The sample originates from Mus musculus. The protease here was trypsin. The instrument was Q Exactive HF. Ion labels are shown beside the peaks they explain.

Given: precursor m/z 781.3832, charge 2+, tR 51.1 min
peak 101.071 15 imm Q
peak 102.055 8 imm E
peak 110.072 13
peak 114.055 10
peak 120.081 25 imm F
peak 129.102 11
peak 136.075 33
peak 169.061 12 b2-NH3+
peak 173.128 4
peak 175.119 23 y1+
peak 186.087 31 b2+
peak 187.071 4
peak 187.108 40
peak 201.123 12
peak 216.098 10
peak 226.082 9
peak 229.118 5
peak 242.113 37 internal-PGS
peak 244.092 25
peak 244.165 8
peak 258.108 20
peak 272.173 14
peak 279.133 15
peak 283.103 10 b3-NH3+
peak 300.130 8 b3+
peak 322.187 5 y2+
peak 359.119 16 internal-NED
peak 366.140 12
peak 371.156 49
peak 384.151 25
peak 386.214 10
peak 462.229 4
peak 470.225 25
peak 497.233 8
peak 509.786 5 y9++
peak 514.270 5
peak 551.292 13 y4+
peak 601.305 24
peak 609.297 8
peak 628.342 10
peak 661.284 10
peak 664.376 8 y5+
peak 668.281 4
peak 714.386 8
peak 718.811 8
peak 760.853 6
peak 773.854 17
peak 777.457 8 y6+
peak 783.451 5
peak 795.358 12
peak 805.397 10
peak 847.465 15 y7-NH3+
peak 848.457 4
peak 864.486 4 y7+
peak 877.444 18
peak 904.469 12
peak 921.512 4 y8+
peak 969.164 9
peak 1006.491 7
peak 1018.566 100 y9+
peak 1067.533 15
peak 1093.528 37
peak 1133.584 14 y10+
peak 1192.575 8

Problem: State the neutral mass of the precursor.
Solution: 1560.752 Da, i.e. (m/z − 1.00728) × 2.

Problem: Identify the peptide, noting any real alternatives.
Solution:
1) GQNEDPGSLLTQFR: 99%

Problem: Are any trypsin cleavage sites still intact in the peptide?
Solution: None.

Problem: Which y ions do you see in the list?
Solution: y1, y2, y4, y5, y6, y7, y8, y9 and y10.